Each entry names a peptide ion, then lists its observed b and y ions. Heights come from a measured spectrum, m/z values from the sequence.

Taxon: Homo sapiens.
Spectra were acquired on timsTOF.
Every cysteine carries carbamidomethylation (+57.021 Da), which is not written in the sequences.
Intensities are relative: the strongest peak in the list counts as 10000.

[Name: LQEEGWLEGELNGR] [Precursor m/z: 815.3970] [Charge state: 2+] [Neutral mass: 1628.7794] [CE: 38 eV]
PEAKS
242.150[4546] = b2, 459.267[4148] = y4
557.257[2954] = b5, 645.331[4944] = y6
743.336[2783] = b6, 774.374[10000] = y7
887.458[3296] = y8, 1073.537[7271] = y9
1130.559[2102] = y10, 1388.644[1704] = y12
$$$$

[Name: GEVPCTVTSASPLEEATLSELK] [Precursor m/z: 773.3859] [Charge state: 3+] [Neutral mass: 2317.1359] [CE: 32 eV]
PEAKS
286.140[7333] = b3, 389.239[4933] = y3
476.271[7124] = y4, 510.266[6784] = y9^2+
589.356[3770] = y5, 615.335[9454] = y11^2+
644.271[6578] = b6, 658.851[7468] = y12^2+
690.403[6167] = y6, 737.885[8085] = y14^2+
743.339[7809] = b7, 761.440[4181] = y7
788.409[4387] = y15^2+, 837.943[7262] = y16^2+
844.387[2193] = b8, 890.483[5411] = y8
931.419[2947] = b9, 968.483[4865] = y18^2+
1002.456[3152] = b10, 1017.009[7124] = y19^2+
1019.526[10000] = y9, 1066.543[2809] = y20^2+
1089.488[3562] = b11, 1229.662[5411] = y11
1299.625[3289] = b13, 1316.694[7124] = y12
$$$$

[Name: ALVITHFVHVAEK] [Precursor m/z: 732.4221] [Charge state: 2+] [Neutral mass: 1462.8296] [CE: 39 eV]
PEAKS
284.197[10000] = b3, 347.193[5986] = y3
397.281[5527] = b4, 446.261[6055] = y4
498.329[1644] = b5, 583.320[5591] = y5
635.388[3223] = b6, 682.388[2302] = y6
782.456[6250] = b7, 829.457[3948] = y7
881.524[4604] = b8, 966.516[4868] = y8
1018.583[2698] = b9, 1067.563[6777] = y9
1117.652[5527] = b10, 1180.647[5923] = y10
1279.716[2500] = y11, 1317.731[2764] = b12
$$$$

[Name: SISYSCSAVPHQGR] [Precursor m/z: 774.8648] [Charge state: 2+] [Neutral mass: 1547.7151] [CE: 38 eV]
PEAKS
201.123[3179] = b2, 288.155[2561] = b3
360.199[2715] = y3, 451.219[1882] = b4
497.258[4475] = y4, 538.251[2778] = b5
594.311[10000] = y5, 693.379[3672] = y6
698.281[1512] = b6, 764.416[3550] = y7
851.448[2839] = y8, 856.351[2191] = b8
955.419[895] = b9, 1011.479[1882] = y9
1098.511[1636] = y10, 1189.531[1729] = b11
1261.574[1482] = y11, 1317.589[1698] = b12
1348.606[2778] = y12
$$$$

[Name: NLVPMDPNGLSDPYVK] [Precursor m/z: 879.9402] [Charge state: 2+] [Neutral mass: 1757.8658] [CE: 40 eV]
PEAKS
228.134[4268] = b2, 327.203[10000] = b3
424.255[1031] = b4, 506.297[2783] = y4
555.296[2083] = b5, 621.324[1340] = y5
670.323[1031] = b6, 708.356[1588] = y6
767.376[1835] = b7, 878.462[2639] = y8
992.505[598] = y9, 1051.524[1484] = b10
1089.557[1382] = y10, 1138.556[825] = b11
1204.584[990] = y11, 1253.583[1196] = b12
1432.678[2145] = y13, 1531.746[1010] = y14
$$$$